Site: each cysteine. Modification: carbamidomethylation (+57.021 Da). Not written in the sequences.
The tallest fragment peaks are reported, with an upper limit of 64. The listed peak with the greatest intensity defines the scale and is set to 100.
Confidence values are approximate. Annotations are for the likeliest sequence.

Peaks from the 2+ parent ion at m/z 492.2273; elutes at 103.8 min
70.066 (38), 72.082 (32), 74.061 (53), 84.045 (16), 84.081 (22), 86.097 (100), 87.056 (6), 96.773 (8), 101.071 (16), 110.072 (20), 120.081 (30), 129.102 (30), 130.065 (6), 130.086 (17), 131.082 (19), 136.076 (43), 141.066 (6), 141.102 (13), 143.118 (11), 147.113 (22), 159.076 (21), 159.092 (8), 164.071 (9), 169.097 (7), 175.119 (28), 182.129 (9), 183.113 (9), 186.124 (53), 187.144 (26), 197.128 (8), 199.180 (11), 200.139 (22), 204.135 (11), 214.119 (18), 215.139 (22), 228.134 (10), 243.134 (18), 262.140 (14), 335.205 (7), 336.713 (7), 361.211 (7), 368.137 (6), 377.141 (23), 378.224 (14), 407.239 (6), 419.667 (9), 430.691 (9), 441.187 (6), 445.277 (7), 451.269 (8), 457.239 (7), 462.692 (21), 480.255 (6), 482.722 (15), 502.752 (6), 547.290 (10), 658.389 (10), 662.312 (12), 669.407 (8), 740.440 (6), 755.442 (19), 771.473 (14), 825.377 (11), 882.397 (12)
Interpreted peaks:
  72.08 imm. V
  74.06 a1
  84.08 imm. K-17
  129.10 y1-18
  130.09 y1-17
  131.08 a2
  136.08 imm. Y
  141.07 b2-18
  147.11 y1
  159.08 b2
  159.09 imm. W
  262.14 y2
  361.21 y3
  547.29 y4
  662.31 y5
  825.38 y6
  882.40 y7
Candidate: TGYDWVDK (prob. 0.99)
Calculated mass: 982.4396 Da | Matched intensity: 31% | Bonds covered: 7 of 7 | Stretches of unproven order: none

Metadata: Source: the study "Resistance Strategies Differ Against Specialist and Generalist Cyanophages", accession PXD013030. Sample details: organism: Synechococcus; treatment: cyanophage infection. The protease here was trypsin. Setup: Q Exactive, HCD.